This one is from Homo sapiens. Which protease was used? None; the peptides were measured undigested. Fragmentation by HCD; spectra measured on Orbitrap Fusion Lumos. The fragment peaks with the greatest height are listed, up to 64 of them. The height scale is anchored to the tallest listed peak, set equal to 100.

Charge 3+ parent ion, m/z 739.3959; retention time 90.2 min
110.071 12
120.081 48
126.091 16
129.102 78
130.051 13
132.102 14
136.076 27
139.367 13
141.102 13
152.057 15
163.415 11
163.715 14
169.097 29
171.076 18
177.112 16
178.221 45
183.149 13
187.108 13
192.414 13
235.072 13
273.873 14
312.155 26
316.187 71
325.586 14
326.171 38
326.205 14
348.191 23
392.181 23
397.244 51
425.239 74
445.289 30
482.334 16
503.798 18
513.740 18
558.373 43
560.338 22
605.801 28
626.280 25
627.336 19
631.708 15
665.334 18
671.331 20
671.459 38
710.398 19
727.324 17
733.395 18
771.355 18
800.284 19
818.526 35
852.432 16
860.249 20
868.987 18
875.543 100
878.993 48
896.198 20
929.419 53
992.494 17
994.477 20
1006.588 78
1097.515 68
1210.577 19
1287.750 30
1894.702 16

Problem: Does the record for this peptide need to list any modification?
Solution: Nope.

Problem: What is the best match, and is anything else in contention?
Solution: DDTKPDGSLPAIMGFILARKA
Probability correct: 99%

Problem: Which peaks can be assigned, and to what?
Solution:
- y8, 875.543
- y9, 1006.588
- b11, 1097.515
- b9, 929.419
- y17++, 878.993
- imm. F, 120.081
- y5, 558.373
- y6, 671.459
- y7, 818.526
- y4, 445.289
- y12, 1287.750
- PA internal, 169.097
- b12++, 605.801
- y10++, 560.338
- b13++, 671.331
- b10++, 513.740
- y9++, 503.798
- precursor-H2O+++, 733.395
- PA-CO internal, 141.102

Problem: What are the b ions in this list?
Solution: b9, b10, b11, b12 and b13.